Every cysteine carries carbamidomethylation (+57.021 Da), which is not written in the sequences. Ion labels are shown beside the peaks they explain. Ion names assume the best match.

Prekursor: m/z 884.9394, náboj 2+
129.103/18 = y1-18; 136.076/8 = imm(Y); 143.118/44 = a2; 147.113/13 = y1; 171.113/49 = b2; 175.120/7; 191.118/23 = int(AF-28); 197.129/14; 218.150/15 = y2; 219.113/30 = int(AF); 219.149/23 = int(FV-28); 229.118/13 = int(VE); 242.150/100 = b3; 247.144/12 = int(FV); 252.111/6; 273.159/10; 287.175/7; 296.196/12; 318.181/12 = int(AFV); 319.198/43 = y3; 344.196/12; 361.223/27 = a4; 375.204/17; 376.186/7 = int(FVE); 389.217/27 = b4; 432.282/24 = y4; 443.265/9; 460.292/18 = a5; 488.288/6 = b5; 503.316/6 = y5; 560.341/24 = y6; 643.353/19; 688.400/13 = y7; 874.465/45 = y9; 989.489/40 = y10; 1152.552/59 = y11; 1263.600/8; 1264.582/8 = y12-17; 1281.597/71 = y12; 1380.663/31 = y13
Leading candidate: GIAFVEYDGEQGAITAK - 99%
Modifications: none | Precursor error: -2.1 ppm | Intensity explained: 87% | Bonds covered: 14 of 16 | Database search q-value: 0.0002 | Taxon: Verticillium dahliae | Precursor neutral mass: 1767.864 Da | Order not shown by the fragments: G1-I2, G9-E10

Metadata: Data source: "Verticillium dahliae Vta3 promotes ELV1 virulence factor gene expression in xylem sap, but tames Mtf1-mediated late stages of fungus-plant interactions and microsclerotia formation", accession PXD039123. This sample is of Verticillium dahliae JR2 origin. Cleaved with trypsin. The experiment used Q Exactive HF as its mass spectrometer. The peak lists were processed by MaxQuant, which moves fragments of known charge to their 1+ m/z.